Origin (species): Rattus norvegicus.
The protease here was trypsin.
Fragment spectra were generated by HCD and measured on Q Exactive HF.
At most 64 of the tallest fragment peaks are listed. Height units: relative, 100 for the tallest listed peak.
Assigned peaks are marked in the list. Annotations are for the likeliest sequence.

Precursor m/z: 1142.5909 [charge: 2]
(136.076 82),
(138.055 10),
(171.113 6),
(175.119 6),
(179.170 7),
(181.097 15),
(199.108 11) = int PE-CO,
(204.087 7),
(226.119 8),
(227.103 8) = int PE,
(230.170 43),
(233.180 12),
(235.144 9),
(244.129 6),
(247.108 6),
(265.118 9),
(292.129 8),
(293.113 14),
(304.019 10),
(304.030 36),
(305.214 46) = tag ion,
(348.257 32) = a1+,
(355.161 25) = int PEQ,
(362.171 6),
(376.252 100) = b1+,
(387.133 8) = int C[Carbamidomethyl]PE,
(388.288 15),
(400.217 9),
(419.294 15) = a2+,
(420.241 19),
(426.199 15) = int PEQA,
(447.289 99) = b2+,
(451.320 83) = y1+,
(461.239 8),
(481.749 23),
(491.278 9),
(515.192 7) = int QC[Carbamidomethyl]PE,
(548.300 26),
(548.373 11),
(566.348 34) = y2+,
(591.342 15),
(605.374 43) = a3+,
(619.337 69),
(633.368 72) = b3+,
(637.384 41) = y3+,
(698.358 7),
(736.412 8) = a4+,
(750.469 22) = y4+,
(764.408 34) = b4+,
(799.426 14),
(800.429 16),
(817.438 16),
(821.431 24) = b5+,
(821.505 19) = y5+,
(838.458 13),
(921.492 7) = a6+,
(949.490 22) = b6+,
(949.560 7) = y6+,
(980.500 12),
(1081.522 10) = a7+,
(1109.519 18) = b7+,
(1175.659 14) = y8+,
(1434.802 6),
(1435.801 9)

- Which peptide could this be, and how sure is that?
  [TMTpro]-AAWMGQC[Carbamidomethyl]PEQALADK[TMTpro] - 0.99